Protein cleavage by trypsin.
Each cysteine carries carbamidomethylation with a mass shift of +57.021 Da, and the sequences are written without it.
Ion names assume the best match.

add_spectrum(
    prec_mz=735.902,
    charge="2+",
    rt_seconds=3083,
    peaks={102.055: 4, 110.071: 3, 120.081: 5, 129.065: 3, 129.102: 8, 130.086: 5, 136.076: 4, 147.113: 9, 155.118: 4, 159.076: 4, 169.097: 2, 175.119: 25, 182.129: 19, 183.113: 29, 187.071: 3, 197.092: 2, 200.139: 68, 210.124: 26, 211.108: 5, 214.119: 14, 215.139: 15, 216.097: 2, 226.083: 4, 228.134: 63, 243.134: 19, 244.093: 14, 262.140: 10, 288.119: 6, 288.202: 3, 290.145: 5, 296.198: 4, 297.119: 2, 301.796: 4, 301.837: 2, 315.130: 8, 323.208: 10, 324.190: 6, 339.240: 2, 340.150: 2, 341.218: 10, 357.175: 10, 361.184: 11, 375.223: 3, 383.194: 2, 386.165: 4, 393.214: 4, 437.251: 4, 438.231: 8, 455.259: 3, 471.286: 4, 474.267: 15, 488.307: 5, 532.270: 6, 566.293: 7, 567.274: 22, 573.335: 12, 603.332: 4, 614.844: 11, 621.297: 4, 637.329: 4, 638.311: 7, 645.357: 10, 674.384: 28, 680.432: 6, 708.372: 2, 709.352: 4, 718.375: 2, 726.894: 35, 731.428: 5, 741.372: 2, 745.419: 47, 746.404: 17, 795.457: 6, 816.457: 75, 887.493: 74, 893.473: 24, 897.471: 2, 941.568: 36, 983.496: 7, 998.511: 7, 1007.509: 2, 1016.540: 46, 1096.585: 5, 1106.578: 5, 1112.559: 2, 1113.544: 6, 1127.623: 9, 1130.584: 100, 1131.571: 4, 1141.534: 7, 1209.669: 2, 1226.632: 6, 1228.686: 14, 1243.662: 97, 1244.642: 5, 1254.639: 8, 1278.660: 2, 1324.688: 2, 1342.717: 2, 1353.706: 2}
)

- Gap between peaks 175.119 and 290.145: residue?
  The step is 115.026; aspartate (D) has residue mass 115.027 and matches it.

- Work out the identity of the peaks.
  y1 +R (175.119); y2 +D (290.145); y3 +A (361.184); y4 +L (474.267); y5 +V (573.335); y6 +T (674.384); y7 +A (745.419); y8 +A (816.457); y9 +A (887.493); y10 +E (1016.540); y11 +N (1130.584); y12 +I (1243.662); b2 +QV (228.134); b3 +I (341.218); b4 +N (455.259); y11-H2O (1112.559); y11-NH3 (1113.544); y12-NH3 (1226.632); b2-H2O (210.124); b2-NH3 (211.108); b3-H2O (323.208); b3-NH3 (324.190); b4-H2O (437.251); b4-NH3 (438.231); b5-H2O (566.293); b5-NH3 (567.274); b6-H2O (637.329); b6-NH3 (638.311); b7-H2O (708.372); b7-NH3 (709.352); b13-H2O (1278.660); a2 (200.139); prec-H2O^2 (726.894); internal-AD-CO (159.076); internal-AD (187.071); internal-AAA (214.119); internal-NE-CO (216.097); internal-NE-H2O (226.083); internal-NE (244.093); internal-NEA-H2O (297.119); internal-NEA (315.130); internal-INE (357.175); internal-NEAA (386.165); imm E (102.055)

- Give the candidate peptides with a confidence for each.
  QVINEAAATVLADR (confidence 0.99)

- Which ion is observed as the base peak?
  What appears at m/z 1130.584 is y11, namely the last 11 residues (NEAAATVLADR), charge 1+.

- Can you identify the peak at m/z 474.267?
  That's y4 at m/z 474.267, in other words the last 4 residues (LADR), charge 1+.

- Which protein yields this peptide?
  dynamin GTPase (SMACR_03955, A0A8S9A2F9), residues 666 to 679.

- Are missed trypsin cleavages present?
  None were missed.